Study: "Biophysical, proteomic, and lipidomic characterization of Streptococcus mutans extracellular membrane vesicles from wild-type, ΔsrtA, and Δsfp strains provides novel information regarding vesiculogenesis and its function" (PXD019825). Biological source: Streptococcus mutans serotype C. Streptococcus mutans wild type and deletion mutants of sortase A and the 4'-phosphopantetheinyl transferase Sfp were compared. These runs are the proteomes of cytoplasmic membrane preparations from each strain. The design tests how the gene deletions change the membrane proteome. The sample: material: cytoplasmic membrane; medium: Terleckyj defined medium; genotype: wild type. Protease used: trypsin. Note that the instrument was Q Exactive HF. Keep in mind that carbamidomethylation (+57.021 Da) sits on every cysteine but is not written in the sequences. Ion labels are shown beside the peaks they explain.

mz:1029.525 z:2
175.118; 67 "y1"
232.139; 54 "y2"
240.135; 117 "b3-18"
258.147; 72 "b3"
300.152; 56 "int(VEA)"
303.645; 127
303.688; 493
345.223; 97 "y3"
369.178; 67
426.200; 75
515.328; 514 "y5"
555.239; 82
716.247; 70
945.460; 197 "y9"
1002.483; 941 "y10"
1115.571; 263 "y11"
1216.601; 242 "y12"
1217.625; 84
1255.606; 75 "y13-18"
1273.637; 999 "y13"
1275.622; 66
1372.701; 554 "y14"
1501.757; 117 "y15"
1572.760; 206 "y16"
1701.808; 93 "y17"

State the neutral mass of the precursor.
Applying (m/z − 1.00728) × 2 yields 2057.035 Da.

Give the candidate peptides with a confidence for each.
GISVEAEVGTIGGEEDGIIGR (0.99)

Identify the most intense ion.
The ion y13 accounts for m/z 1273.637: the last 13 residues (GTIGGEEDGIIGR), charge 1+.

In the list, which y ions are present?
y1, y2, y3, y5, y9, y10, y11, y12, y13, y14, y15, y16 and y17.

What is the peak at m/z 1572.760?
The ion y16 gives the peak at m/z 1572.760; it corresponds to the last 16 residues (AEVGTIGGEEDGIIGR), charge 1+.